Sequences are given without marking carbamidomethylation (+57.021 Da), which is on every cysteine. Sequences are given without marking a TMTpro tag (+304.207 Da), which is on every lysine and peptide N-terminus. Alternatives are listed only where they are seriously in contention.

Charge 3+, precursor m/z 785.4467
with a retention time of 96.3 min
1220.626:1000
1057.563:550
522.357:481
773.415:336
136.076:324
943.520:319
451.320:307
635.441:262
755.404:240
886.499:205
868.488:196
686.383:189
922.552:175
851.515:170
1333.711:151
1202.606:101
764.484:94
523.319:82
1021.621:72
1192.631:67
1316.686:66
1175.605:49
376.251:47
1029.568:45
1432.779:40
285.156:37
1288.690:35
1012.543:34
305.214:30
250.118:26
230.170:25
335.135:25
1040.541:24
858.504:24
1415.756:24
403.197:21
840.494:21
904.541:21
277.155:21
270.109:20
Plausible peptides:
1) AFYSLGNYLVASEIAK, probability 0.99
Elemental formula: C98[13C]14H174N20[15N]4O30
Error: +0.2 ppm
Explained intensity: 96%
Bonds covered: 15 of 15
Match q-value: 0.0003
Neutral mass: 2353.318 Da
Order taken from the database: none
Peak identities:
- b8, 1220.626
- b7, 1057.563
- y2, 522.357
- b4, 773.415
- imm(Y), 136.076
- b6, 943.520
- y1, 451.320
- y3, 635.441
- b4-18, 755.404
- b5, 886.499
- b5-18, 868.488
- b3, 686.383
- y6, 922.552
- y5, 851.515
- b9, 1333.711
- b8-18, 1202.606
- y4, 764.484
- b2, 523.319
- y7, 1021.621
- a8, 1192.631
- b9-17, 1316.686
- b1, 376.251
- a7, 1029.568
- b10, 1432.779
- int. LGN, 285.156
- cleaved tag, 305.214
- int. GNY, 335.135
- b7-17, 1040.541
- a5, 858.504
- b10-17, 1415.756
- y6-18, 904.541
- int. YL, 277.155

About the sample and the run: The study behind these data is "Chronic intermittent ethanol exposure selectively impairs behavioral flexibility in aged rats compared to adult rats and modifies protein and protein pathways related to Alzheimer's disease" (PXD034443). The sample was prepared from Rattus norvegicus. Digestion: trypsin. Analysis was carried out on Q Exactive HF.